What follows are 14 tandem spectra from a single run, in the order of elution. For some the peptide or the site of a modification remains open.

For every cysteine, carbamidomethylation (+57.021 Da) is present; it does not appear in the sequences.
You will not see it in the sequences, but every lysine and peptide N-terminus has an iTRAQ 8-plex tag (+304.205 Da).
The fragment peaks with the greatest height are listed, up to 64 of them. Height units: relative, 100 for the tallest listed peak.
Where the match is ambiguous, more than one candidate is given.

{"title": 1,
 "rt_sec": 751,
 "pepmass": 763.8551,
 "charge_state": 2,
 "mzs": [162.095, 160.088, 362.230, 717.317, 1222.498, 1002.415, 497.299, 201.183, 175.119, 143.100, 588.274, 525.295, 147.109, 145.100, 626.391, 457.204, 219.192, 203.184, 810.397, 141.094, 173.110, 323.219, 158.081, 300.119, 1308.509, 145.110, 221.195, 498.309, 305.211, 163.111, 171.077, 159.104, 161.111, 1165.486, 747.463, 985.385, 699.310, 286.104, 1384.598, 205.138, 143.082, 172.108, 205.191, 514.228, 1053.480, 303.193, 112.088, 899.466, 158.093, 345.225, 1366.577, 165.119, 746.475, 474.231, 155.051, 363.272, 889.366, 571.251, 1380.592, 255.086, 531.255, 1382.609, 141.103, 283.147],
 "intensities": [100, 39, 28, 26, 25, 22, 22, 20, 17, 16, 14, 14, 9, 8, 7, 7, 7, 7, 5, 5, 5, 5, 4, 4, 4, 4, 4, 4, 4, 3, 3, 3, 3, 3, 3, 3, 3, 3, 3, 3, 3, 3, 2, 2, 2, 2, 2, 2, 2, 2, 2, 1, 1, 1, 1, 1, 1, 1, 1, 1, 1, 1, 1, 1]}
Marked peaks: 175.119 -> y(1); 474.231 -> y(4); 531.255 -> y(5); 588.274 -> y(6); 717.317 -> y(7); 889.366 -> y(9); 1002.415 -> y(10); 1165.486 -> y(11); 525.295 -> b(2); 810.397 -> b(5); 1053.480 -> b(8); 158.093 -> y(1)-NH3; 457.204 -> y(4)-NH3; 514.228 -> y(5)-NH3; 571.251 -> y(6)-NH3; 699.310 -> y(7)-H2O; 985.385 -> y(10)-NH3; 497.299 -> a(2); 286.104 -> internal-P[+15.9949]GD; 300.119 -> internal-P[+15.9949]GE; 112.088 -> immonium R-NH3; 305.211 -> tag ion
Peptide: GYP[+15.9949]GDEGGP[+15.9949]GER
Posterior probability: 75%

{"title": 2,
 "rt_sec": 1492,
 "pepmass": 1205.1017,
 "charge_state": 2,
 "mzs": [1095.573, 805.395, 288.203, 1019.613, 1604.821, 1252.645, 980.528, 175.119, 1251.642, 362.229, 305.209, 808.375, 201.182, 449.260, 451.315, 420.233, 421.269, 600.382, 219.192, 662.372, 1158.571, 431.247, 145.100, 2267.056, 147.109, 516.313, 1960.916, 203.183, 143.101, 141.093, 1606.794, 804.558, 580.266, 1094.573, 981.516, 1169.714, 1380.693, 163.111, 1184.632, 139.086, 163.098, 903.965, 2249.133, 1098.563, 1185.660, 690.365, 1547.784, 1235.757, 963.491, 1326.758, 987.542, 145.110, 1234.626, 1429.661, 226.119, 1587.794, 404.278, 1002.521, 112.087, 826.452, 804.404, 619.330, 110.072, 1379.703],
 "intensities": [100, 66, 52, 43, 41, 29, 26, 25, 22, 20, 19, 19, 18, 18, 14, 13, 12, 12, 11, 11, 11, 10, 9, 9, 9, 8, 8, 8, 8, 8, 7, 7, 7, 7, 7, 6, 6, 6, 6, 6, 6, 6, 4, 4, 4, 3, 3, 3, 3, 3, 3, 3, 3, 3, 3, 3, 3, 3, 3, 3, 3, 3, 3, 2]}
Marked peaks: 175.119 -> y(1); 826.452 -> y(8); 980.528 -> y(10); 1251.642 -> y(13); 1379.703 -> y(15); 1547.784 -> y(17); 1604.821 -> y(18); 1960.916 -> y(22); 362.229 -> b(1); 449.260 -> b(2); 619.330 -> b(4); 690.365 -> b(5); 805.395 -> b(6); 1158.571 -> b(11); 1429.661 -> b(14); 963.491 -> y(10)-NH3; 1234.626 -> y(13)-NH3; 1587.794 -> y(18)-NH3; 421.269 -> a(2); 662.372 -> a(5); 226.119 -> internal-GPA; 112.087 -> immonium R-NH3; 305.209 -> tag ion; 1252.645 -> y(13) isotope
Peptide: GSP[+15.9949]GADGPAGAP[+15.9949]GTPGPQGIAGQR
Posterior probability: 40%

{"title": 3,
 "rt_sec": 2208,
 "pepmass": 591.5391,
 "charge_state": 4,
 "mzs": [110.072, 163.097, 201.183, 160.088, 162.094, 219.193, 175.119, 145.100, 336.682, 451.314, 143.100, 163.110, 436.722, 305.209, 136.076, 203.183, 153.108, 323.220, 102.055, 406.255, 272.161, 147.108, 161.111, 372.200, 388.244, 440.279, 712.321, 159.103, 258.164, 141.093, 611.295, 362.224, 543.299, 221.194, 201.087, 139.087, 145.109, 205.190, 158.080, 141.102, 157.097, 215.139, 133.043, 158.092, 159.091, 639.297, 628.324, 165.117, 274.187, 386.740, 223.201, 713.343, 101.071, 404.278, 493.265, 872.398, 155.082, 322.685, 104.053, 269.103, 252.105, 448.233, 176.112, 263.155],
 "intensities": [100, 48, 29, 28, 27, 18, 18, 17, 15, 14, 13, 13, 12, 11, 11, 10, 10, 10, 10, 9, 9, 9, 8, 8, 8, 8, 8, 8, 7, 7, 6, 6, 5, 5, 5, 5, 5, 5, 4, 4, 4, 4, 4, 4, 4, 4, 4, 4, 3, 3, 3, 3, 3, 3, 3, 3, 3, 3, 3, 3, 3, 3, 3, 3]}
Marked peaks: 175.119 -> y(1); 448.233 -> y(3); 611.295 -> y(4); 406.255 -> b(1); 272.161 -> b(2)++; 336.682 -> b(3)++; 372.200 -> b(4)++; 436.722 -> b(5)++; 493.265 -> b(6)++; 158.092 -> y(1)-NH3; 263.155 -> b(2)-H2O++; 102.055 -> immonium E; 110.072 -> immonium H; 133.043 -> immonium C(cam); 136.076 -> immonium Y; 305.209 -> tag ion
Peptide: THEAEIVEGENHTYCIR as its M+1 isotope
Posterior probability: 95%

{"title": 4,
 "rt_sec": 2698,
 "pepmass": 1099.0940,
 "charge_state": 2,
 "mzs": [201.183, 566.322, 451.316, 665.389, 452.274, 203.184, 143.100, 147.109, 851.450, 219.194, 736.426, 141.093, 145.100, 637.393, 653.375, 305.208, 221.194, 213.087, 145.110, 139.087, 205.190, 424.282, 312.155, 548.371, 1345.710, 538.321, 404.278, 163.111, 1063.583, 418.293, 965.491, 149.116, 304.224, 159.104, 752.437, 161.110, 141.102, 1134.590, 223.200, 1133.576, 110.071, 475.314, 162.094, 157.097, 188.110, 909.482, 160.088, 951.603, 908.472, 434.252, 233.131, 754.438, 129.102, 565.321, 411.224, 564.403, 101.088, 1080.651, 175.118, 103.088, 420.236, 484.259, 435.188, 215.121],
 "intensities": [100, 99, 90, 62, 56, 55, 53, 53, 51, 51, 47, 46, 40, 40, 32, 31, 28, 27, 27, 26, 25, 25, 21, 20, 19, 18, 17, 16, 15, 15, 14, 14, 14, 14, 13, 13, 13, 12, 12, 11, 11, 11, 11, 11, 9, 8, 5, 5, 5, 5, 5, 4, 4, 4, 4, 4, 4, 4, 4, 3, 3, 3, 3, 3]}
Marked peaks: 451.316 -> y(1); 653.375 -> y(3); 752.437 -> y(4); 1063.583 -> y(7); 1345.710 -> y(11); 452.274 -> b(1); 566.322 -> b(2); 665.389 -> b(3); 736.426 -> b(4); 851.450 -> b(5); 908.472 -> b(6); 965.491 -> b(7); 1133.576 -> b(9); 424.282 -> a(1); 538.321 -> a(2); 637.393 -> a(3); 213.087 -> internal-PD; 312.155 -> internal-PDV; 411.224 -> internal-PDVV; 305.208 -> tag ion; 909.482 -> b(6) isotope
Peptide: FNVAN[+0.9840]GGPAPDVVSDK as its M+1 isotope
Posterior probability: 90%

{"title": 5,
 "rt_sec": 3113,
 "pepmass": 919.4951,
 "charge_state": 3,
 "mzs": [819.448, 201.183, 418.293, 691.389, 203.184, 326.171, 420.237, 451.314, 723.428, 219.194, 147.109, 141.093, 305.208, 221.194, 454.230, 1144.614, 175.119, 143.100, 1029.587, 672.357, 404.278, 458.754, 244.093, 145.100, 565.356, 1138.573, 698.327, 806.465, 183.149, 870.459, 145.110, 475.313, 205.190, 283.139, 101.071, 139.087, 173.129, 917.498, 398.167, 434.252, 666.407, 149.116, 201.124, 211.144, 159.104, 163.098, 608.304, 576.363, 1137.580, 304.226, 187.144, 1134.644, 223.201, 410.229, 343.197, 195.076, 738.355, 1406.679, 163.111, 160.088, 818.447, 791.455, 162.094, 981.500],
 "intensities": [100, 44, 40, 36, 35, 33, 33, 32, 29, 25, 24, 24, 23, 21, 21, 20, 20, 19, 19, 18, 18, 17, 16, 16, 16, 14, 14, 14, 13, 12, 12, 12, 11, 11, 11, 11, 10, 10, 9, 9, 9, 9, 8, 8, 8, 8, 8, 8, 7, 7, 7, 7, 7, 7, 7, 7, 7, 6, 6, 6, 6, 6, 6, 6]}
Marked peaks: 451.314 -> y(1); 565.356 -> y(2); 666.407 -> y(3); 723.428 -> y(4); 870.459 -> y(5); 418.293 -> b(1); 475.313 -> b(2); 576.363 -> b(3); 691.389 -> b(4); 819.448 -> b(5); 1029.587 -> b(7); 1144.614 -> b(8); 806.465 -> y(5)-CH4SO; 981.500 -> y(6)-NH3; 1134.644 -> y(8)-CH4SO; 791.455 -> a(5); 326.171 -> internal-PLD; 454.230 -> internal-DQPL; 101.071 -> immonium Q; 305.208 -> tag ion
Peptide: LGTDQPLDQATISLQM[+15.9949]GTNK as its M+1 isotope
Posterior probability: 98%

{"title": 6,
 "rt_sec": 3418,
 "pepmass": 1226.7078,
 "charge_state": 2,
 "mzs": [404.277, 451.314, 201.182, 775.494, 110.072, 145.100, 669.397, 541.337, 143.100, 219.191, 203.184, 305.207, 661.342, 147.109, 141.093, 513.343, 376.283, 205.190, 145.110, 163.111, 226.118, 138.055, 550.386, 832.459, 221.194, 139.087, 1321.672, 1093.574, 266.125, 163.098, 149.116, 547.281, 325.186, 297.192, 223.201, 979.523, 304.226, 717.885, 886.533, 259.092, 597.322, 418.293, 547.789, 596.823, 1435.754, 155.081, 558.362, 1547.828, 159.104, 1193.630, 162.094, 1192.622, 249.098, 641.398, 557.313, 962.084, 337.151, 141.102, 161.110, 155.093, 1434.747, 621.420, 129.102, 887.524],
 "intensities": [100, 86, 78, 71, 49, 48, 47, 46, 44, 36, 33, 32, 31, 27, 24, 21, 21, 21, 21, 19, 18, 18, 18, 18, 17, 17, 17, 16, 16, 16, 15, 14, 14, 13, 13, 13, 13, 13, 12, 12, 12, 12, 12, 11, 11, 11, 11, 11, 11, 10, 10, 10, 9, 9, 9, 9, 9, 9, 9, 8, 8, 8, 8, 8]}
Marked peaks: 451.314 -> y(1); 550.386 -> y(2); 621.420 -> y(3); 775.494 -> y(5); 404.277 -> b(1); 541.337 -> b(2); 669.397 -> b(3); 832.459 -> b(4); 979.523 -> b(5); 1093.574 -> b(6); 1192.622 -> b(7); 1321.672 -> b(8); 661.342 -> b(8)++; 1434.747 -> b(9); 717.885 -> b(9)++; 1547.828 -> b(10); 886.533 -> y(6)-NH3; 376.283 -> a(1); 513.343 -> a(2); 641.398 -> a(3); 155.081 -> internal-PG; 226.118 -> internal-QP; 266.125 -> internal-HQ; 325.186 -> internal-PGAV; 110.072 -> immonium H; 1193.630 -> b(7) isotope; 1435.754 -> b(9) isotope
Peptide: VHQYFNVELIQPGAVK as its M+2 isotope
Posterior probability: 99%

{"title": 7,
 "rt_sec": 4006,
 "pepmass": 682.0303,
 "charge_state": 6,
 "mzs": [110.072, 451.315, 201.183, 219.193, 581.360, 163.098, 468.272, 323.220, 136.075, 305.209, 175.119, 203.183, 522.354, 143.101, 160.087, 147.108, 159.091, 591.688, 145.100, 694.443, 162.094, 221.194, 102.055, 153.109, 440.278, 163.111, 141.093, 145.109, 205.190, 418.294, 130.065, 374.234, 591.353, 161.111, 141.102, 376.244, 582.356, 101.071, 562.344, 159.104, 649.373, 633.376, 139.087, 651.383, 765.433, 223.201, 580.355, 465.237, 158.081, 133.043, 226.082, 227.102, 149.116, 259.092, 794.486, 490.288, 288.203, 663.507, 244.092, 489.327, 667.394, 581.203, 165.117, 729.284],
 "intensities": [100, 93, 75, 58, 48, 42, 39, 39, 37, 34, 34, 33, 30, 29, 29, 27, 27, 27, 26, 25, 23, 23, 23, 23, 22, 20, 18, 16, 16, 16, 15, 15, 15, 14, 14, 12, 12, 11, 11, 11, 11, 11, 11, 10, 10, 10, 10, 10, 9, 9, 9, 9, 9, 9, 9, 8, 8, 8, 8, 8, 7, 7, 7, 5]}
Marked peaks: 451.315 -> y(1); 522.354 -> y(2); 765.433 -> y(4); 468.272 -> b(1); 581.360 -> b(2); 694.443 -> b(3); 633.376 -> y(3)-H2O; 440.278 -> a(1); 102.055 -> immonium E; 110.072 -> immonium H; 133.043 -> immonium C(cam); 136.075 -> immonium Y; 305.209 -> tag ion
Peptide: YLIVVTDGHPLEGYKEPCGGLEDAVNEAK as its M+1 isotope
Posterior probability: 55%

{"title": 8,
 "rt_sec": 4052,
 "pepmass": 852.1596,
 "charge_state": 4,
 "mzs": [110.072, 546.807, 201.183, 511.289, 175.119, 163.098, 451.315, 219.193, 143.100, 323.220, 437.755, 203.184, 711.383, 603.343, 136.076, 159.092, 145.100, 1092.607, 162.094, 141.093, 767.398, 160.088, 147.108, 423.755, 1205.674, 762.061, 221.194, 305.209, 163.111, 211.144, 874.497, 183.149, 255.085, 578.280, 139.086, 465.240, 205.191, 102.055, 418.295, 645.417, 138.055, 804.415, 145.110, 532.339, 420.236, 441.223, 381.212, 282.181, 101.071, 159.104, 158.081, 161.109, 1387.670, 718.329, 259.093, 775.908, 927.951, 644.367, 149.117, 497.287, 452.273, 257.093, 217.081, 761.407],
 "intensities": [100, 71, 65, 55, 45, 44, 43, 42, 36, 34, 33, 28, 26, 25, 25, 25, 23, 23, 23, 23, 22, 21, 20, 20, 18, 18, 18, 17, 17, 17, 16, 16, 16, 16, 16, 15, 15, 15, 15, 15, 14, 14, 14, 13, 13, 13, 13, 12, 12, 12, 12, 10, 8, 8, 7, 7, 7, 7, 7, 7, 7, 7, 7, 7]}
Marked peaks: 175.119 -> y(1); 441.223 -> y(3); 578.280 -> y(4); 761.407 -> b(4); 381.212 -> b(4)++; 874.497 -> b(5); 437.755 -> b(5)++; 511.289 -> b(6)++; 1092.607 -> b(7); 546.807 -> b(7)++; 1205.674 -> b(8); 603.343 -> b(8)++; 711.383 -> b(10)++; 775.908 -> b(11)++; 804.415 -> b(12)++; 767.398 -> b(11)-NH3++; 282.181 -> internal-PLA; 102.055 -> immonium E; 110.072 -> immonium H; 159.092 -> immonium W; 305.209 -> tag ion
Peptide: RGENLFAITDEGMDVPLAM[+15.9949]EEWHHER as its M+3 isotope
Posterior probability: 45%
Competing matches: RGENLFAITDEGM[+15.9949]DVPLAMEEWHHER as its M+3 isotope [25%]; RGENLFAITDEGMDVP[+15.9949]LAMEEWHHER as its M+3 isotope [15%]; RGENLFAITDEGMDVPLAMEEW[+15.9949]HHER as its M+3 isotope [5%]
Too few site-determining ions to place the modification firmly.

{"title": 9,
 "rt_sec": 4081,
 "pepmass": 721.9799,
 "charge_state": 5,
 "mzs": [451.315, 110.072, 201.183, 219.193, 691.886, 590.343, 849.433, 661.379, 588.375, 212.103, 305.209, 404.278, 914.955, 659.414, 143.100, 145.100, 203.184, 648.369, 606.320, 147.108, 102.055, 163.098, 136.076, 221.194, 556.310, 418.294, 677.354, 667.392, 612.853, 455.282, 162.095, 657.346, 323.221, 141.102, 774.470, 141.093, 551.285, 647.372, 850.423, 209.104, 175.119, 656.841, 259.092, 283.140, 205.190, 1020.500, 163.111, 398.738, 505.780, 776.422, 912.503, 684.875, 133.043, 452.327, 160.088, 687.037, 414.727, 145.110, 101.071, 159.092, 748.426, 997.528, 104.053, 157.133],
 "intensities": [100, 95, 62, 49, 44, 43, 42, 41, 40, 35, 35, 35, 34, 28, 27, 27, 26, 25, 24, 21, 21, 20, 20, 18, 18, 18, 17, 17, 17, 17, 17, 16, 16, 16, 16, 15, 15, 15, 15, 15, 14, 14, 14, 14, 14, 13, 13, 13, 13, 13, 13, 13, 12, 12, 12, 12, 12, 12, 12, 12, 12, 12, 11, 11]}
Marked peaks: 451.315 -> y(1); 588.375 -> y(2); 659.414 -> y(3); 398.738 -> y(4)++; 455.282 -> y(5)++; 556.310 -> y(7)++; 612.853 -> y(8)++; 648.369 -> y(9)++; 691.886 -> y(10)++; 748.426 -> y(11)++; 404.278 -> b(1); 590.343 -> b(3); 661.379 -> b(4); 774.470 -> b(5); 684.875 -> b(11)++; 849.433 -> b(14)++; 914.955 -> b(15)++; 1020.500 -> b(17)++; 209.104 -> internal-AH; 212.103 -> internal-PN; 283.140 -> internal-PNA; 104.053 -> immonium M; 110.072 -> immonium H; 305.209 -> tag ion
Peptide: VADALTN[+0.9840]AVAHVDDMPNALSALSDLHAHK
Posterior probability: 95%
Precursor error: -3.8 ppm

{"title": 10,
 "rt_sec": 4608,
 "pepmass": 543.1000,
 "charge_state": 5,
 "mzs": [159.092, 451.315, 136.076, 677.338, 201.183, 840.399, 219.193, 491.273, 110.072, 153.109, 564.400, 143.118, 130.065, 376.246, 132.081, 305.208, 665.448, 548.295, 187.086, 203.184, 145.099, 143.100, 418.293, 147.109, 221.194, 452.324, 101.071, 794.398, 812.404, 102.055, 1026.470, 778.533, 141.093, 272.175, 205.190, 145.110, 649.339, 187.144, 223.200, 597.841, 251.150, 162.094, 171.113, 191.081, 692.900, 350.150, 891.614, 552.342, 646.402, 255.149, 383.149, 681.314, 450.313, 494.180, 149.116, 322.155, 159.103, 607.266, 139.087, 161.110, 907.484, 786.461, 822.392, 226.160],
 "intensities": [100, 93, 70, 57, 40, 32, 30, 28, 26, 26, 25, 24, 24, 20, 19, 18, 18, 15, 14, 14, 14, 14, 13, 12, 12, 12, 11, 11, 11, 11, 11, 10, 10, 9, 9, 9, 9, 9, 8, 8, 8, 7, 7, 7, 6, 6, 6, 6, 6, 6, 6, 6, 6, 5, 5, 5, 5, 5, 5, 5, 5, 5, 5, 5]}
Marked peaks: 451.315 -> y(1); 226.160 -> y(1)++; 564.400 -> y(2); 665.448 -> y(3); 778.533 -> y(4); 891.614 -> y(5); 786.461 -> y(11)++; 376.246 -> b(1); 491.273 -> b(2); 548.295 -> b(3); 677.338 -> b(4); 840.399 -> b(5); 1026.470 -> b(6); 692.900 -> y(9)-NH3++; 822.392 -> b(5)-H2O; 649.339 -> a(4); 812.404 -> a(5); 143.118 -> internal-LG-CO; 171.113 -> internal-LG; 251.150 -> internal-HL; 322.155 -> internal-YW-CO; 350.150 -> internal-YW; 383.149 -> internal-NMH; 101.071 -> immonium Q; 102.055 -> immonium E; 110.072 -> immonium H; 136.076 -> immonium Y; 159.092 -> immonium W; 305.208 -> tag ion
Peptide: ADGEYWLGLQNMHLLTLK as its M+1 isotope
Posterior probability: 95%

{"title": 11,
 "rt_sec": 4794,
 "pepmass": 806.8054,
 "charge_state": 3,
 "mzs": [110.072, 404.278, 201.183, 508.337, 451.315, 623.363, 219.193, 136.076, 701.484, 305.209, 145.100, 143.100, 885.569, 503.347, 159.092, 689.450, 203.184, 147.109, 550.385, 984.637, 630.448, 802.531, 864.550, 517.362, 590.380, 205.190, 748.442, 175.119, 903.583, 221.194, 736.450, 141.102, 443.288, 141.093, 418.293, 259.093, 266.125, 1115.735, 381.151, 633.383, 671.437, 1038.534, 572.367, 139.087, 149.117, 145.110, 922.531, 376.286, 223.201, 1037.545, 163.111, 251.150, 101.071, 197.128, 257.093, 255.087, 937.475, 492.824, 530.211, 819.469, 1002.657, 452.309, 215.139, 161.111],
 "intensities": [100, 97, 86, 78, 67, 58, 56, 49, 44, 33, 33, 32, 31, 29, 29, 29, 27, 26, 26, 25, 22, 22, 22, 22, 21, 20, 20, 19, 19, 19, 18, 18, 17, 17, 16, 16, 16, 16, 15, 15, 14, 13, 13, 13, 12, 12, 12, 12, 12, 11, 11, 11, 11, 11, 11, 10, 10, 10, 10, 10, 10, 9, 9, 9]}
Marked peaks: 451.315 -> y(1); 508.337 -> y(2); 623.363 -> y(3); 736.450 -> y(4); 922.531 -> y(5); 1037.545 -> y(6); 404.278 -> b(1); 503.347 -> b(2); 590.380 -> b(3); 689.450 -> b(4); 802.531 -> b(5); 903.583 -> b(6); 1002.657 -> b(7); 1115.735 -> b(8); 748.442 -> b(11)++; 572.367 -> b(3)-H2O; 671.437 -> b(4)-H2O; 885.569 -> b(6)-H2O; 984.637 -> b(7)-H2O; 376.286 -> a(1); 197.128 -> internal-LT-H2O; 215.139 -> internal-LT; 251.150 -> internal-LH; 266.125 -> internal-HQ; 381.151 -> internal-HQD; 101.071 -> immonium Q; 110.072 -> immonium H; 159.092 -> immonium W; 305.209 -> tag ion
Peptide: VVSVLTVLHQDWLN[+0.9840]GK as its M+1 isotope
Posterior probability: 90%

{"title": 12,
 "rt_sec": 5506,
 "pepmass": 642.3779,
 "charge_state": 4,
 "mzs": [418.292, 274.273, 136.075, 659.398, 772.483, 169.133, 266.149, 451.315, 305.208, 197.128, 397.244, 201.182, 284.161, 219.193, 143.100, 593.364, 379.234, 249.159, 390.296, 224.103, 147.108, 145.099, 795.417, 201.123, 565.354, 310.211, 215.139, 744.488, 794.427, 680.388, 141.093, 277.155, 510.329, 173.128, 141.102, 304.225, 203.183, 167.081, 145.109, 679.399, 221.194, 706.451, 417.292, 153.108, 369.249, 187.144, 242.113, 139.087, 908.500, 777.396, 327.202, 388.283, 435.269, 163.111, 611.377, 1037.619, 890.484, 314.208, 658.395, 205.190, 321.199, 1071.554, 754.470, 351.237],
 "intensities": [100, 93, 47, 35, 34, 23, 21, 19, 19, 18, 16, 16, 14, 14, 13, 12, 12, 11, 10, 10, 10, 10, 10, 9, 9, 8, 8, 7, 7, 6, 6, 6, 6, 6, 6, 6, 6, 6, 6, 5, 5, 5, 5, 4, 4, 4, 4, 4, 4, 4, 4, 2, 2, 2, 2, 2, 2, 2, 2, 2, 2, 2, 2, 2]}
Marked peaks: 451.315 -> y(1); 565.354 -> y(2); 680.388 -> y(3); 795.417 -> y(4); 908.500 -> y(5); 1071.554 -> y(6); 418.292 -> b(1); 659.398 -> b(4); 772.483 -> b(5); 777.396 -> y(4)-H2O; 890.484 -> y(5)-H2O; 754.470 -> b(5)-H2O; 1037.619 -> b(8)-H2O; 390.296 -> a(1); 744.488 -> a(5); 224.103 -> internal-PSG-H2O; 242.113 -> internal-PSG; 266.149 -> internal-PVS-H2O; 284.161 -> internal-PVS; 310.211 -> internal-LPV; 314.208 -> internal-SLL; 397.244 -> internal-LPVS; 136.075 -> immonium Y; 305.208 -> tag ion
Peptide: LPSGLPVSLLTLYLDN[+0.9840]NK
Posterior probability: 70%

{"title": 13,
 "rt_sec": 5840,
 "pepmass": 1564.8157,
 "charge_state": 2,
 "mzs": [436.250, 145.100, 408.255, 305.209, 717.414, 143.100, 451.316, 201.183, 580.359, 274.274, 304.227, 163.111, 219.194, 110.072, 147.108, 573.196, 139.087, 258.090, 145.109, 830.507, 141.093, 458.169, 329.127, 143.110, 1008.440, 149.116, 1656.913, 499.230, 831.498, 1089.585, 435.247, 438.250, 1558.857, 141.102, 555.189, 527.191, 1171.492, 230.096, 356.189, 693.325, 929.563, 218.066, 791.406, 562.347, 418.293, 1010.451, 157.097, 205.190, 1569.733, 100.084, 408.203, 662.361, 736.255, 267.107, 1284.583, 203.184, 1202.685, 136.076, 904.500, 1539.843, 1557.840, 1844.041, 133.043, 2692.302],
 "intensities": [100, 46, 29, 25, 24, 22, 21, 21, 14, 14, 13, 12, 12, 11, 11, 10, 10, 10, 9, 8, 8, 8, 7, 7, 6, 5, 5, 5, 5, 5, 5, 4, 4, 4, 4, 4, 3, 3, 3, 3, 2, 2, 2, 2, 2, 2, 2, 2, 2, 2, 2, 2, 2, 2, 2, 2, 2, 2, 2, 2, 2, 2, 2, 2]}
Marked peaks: 451.316 -> y(1); 580.359 -> y(2); 717.414 -> y(3); 830.507 -> y(4); 929.563 -> y(5); 1089.585 -> y(6); 1202.685 -> y(7); 1557.840 -> y(10); 1656.913 -> y(11); 436.250 -> b(1); 693.325 -> b(3); 1008.440 -> b(6); 1171.492 -> b(7); 1284.583 -> b(8); 1569.733 -> b(11); 562.347 -> y(2)-H2O; 1539.843 -> y(10)-H2O; 408.255 -> a(1); 230.096 -> internal-PC-CO; 258.090 -> internal-PC; 267.107 -> internal-HE; 329.127 -> internal-PCA; 356.189 -> internal-LNQ; 458.169 -> internal-PCAE; 573.196 -> internal-PCAED; 736.255 -> internal-PCAEDY; 110.072 -> immonium H; 133.043 -> immonium C(cam); 136.076 -> immonium Y; 305.209 -> tag ion
Peptide: MPCAEDYLSVVLNQLCVLHEK as its M+2 isotope
Posterior probability: 95%

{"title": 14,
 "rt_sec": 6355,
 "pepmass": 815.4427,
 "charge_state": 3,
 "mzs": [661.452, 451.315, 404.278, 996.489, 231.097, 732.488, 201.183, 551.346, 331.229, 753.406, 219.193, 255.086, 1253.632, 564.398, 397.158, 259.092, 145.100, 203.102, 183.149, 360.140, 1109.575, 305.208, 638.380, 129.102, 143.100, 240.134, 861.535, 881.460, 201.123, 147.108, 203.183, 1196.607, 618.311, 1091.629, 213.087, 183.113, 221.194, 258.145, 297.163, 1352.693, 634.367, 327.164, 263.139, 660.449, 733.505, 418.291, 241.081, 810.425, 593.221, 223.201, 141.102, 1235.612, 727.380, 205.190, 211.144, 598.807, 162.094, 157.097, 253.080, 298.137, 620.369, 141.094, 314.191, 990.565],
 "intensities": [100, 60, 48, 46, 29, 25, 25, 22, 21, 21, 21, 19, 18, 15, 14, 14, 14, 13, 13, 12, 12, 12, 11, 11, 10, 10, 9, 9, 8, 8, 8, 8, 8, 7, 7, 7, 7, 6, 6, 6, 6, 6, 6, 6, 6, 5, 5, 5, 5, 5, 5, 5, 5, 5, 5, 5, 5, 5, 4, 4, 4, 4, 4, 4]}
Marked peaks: 451.315 -> y(1); 564.398 -> y(2); 661.452 -> y(3); 331.229 -> y(3)++; 732.488 -> y(4); 861.535 -> y(5); 990.565 -> y(6); 1091.629 -> y(7); 404.278 -> b(1); 551.346 -> b(2); 638.380 -> b(3); 753.406 -> b(4); 810.425 -> b(5); 881.460 -> b(6); 996.489 -> b(7); 1109.575 -> b(8); 1196.607 -> b(9); 1253.632 -> b(10); 1352.693 -> b(11); 620.369 -> b(3)-H2O; 1235.612 -> b(10)-H2O; 129.102 -> internal-GV-CO; 157.097 -> internal-GV; 183.113 -> internal-LS-H2O; 183.149 -> internal-PL-CO; 201.123 -> internal-LS; 203.102 -> internal-TE-CO; 211.144 -> internal-PL; 213.087 -> internal-TE-H2O; 231.097 -> internal-TE; 240.134 -> internal-LSG-H2O; 241.081 -> internal-EE-H2O; 258.145 -> internal-LSG; 259.092 -> internal-EE; 298.137 -> internal-EAP; 360.140 -> internal-TEE; 305.208 -> tag ion
Peptide: VFSN[+0.9840]GADLSGVTEEAPLK as its M+1 isotope
Posterior probability: 90%

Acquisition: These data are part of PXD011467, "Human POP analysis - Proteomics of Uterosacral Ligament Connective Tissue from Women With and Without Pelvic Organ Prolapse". In terms of species, the sample is from Homo sapiens. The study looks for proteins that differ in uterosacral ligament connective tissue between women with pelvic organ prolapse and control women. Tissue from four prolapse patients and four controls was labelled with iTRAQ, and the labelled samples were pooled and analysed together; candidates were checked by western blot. The sample: material: uterosacral ligament connective tissue. For digestion, trypsin was used. Spectra from Q Exactive.